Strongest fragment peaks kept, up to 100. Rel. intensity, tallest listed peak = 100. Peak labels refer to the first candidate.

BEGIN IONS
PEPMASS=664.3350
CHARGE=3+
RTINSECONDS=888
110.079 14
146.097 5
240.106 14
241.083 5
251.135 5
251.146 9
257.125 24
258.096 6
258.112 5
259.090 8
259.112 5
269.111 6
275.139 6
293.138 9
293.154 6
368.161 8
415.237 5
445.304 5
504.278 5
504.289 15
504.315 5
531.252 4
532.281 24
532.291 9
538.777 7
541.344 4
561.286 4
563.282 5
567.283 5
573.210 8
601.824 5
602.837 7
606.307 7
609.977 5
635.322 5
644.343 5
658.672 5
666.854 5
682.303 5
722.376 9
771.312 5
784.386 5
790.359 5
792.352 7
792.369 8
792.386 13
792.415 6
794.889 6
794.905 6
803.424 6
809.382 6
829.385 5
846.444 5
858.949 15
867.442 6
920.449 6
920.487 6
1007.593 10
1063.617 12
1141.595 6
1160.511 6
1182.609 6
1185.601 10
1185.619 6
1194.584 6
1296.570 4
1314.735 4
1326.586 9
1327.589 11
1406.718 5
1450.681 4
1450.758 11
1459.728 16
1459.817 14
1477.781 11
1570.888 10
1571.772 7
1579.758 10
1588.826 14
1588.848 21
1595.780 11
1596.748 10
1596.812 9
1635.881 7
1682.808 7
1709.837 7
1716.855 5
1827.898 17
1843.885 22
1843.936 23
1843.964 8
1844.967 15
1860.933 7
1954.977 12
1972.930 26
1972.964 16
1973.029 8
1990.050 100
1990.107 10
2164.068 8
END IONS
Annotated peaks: {"275.139": "y2 +QQ", "531.252": "y4 +QQ", "1459.728": "y11", "1596.748": "y12 +H", "1709.837": "y13 +L", "532.291": "b5", "792.369": "b7 +ME", "920.449": "b8 +Q", "538.777": "b9^2 +R", "602.837": "b10^2 +K", "666.854": "b11^2 +Q", "1588.826": "b13 +QQ", "794.905": "b13^2", "1716.855": "b14 +Q", "858.949": "b14^2", "1844.967": "b15 +Q", "257.125": "y2-H2O", "258.112": "y2-NH3", "1182.609": "y9-NH3", "1579.758": "y12-NH3", "790.359": "y12-NH3^2", "846.444": "y13-H2O^2", "1314.735": "b11-H2O", "722.376": "b12-NH3^2", "1571.772": "b13-NH3", "1827.898": "b15-NH3", "658.672": "precursor-NH3^3"}
Peptide call: [-17.0265]-QAVLHMEQRKQQQQQQ [almost certain]
Formula: C82H135N29O27S | Calculated monoisotopic mass: 1989.9803 Da | Error: +1.4 ppm | Explained intensity: 25% | Cleavages seen: 12 of 15 | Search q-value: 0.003 | Order taken from the database: Q1-V3, M6-E7

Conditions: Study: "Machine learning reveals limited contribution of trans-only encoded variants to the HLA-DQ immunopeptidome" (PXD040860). This one is from Homo sapiens. Sample conditions: run type: fraction series; strain: IHW09043; material: HLA-homozygous B lymphoblastoid cells; medium: RPMI with 15% fetal bovine serum and sodium pyruvate; extract: HLA-DQ-bound peptides (SPVL3 antibody affinity eluate); fraction: RP-HPLC fraction 15. These peptides were analyzed without prior protease digestion. These spectra were measured on TripleTOF 5600.